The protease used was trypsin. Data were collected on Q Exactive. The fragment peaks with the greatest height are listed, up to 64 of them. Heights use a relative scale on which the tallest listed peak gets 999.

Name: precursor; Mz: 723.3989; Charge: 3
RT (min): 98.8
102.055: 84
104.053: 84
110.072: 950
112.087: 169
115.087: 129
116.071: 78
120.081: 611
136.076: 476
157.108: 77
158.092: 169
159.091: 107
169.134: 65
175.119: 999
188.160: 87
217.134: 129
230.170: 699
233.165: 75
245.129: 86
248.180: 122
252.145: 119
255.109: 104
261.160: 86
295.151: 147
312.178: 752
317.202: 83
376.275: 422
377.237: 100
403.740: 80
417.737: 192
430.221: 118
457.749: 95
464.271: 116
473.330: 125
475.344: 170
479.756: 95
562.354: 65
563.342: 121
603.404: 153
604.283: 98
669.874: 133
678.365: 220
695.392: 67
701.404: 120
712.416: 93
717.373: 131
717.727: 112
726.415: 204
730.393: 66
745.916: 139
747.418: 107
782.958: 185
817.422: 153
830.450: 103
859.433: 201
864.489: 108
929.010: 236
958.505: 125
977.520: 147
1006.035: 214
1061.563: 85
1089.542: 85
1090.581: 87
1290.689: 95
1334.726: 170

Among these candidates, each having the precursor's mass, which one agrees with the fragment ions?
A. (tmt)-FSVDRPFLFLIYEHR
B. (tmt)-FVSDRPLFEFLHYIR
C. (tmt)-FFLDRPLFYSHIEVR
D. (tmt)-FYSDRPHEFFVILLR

Candidate A. Count of matched b and y ions: 18 for A, 9 for B, 2 for C and 2 for D.

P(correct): 99%
Peak labels:
175.119	y1
312.178	y2
604.283	y4
717.373	y5
830.450	y6
977.520	y7
1334.726	y10
745.916	y11^2
377.237	b1
464.271	b2
563.342	b3
678.365	b4
417.737	b5^2
669.874	b9^2
726.415	b10^2
782.958	b11^2
864.489	b12^2
929.010	b13^2
157.108	y1-H2O
158.092	y1-NH3
295.151	y2-NH3
457.749	b6-NH3^2
1061.563	b7-NH3
717.727	p-NH3^3
217.134	int(PF-CO)
233.165	int(FL-CO)
245.129	int(PF)
261.160	int(FL)
102.055	imm. E
110.072	imm. H
112.087	imm. R-NH3
120.081	imm. F
136.076	imm. Y
230.170	tag ion
Probable second peptide in the scan: (tmt)-SPTSQEVMFLTIQVK(tmt) (3+, m/z 722.75): y1 376.275, y2 475.344, y3 603.404, b5 730.393, b6 859.433, b7 958.505, b8 1089.542